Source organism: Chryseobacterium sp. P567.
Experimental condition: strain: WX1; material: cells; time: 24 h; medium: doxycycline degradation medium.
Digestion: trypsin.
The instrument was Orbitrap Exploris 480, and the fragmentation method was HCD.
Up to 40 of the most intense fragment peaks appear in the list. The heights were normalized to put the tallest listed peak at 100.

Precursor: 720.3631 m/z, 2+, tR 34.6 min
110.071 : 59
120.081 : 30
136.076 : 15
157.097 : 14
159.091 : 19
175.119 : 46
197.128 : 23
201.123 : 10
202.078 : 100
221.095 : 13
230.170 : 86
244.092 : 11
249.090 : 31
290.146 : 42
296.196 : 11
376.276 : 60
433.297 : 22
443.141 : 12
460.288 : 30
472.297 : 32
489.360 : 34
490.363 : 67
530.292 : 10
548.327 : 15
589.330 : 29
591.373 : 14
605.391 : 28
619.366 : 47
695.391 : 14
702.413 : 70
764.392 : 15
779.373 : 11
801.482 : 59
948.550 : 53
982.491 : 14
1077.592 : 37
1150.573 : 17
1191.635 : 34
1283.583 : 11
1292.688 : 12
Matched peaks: 120.081 (Imm-F) | 175.119 (y1) | 221.095 (a2) | 249.090 (b2) | 460.288 (y4) | 530.292 (y9-H2O 2+) | 589.330 (y5) | 702.413 (y6) | 801.482 (y7) | 948.550 (y8) | 1077.592 (y9) | 1191.635 (y10) | 1292.688 (y11)
Interpretation: M(ox)TNEFVLEAITR
ID confidence: 0.99
Other contenders: none close
Mass error: -0.7 ppm
Cleavages seen: 9 of 11
Measured neutral mass: 1438.712 Da